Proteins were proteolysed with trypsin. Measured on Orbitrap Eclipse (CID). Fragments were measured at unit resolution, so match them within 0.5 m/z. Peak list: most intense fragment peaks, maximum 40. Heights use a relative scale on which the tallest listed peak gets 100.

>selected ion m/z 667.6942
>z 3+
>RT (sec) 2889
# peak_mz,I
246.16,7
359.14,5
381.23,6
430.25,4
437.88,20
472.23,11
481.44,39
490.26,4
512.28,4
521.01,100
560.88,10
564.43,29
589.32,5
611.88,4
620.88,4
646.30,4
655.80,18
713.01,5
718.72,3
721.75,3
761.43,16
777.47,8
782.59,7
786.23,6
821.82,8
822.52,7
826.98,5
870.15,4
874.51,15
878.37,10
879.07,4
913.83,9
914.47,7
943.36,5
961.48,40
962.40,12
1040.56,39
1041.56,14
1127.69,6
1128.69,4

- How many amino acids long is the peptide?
  16 residues in total.

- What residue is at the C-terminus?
  That is arginine (R).

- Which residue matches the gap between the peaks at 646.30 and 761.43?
  The step is 115.13; aspartate (D) has residue mass 115.03 and matches it.

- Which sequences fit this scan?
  {"[TMTpro]-GQVGDLSPQQQEALAR": "99%"}

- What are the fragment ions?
  246.16 is y_2; 359.14 is y_3; 430.25 is y_4; 437.88 is b_6 2+; 472.23 is y_8 2+ or b_2-H2O; 481.44 is b_7 2+; 490.26 is b_2; 521.01 is y_9 2+; 564.43 is y_10 2+; 589.32 is b_3; 611.88 is y_11-H2O 2+; 620.88 is y_11 2+; 646.30 is b_4; 713.01 is b_11-H2O 2+; 761.43 is b_5; 777.47 is b_12-H2O 2+; 821.82 is b_13 2+; 874.51 is b_6; 878.37 is b_14 2+; 913.83 is b_15 2+; 961.48 is b_7; 962.40 is b_7 M+1; 1040.56 is y_9; 1041.56 is y_9 M+1; 1127.69 is y_10; 1128.69 is y_10 M+1

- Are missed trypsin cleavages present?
  No site was missed.

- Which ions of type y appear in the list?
  y2, y3, y4, y9, y10 and y11.

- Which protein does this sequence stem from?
  SEC14-like protein 4 (Sec14l4, Q8R0F9), residues 3 to 18.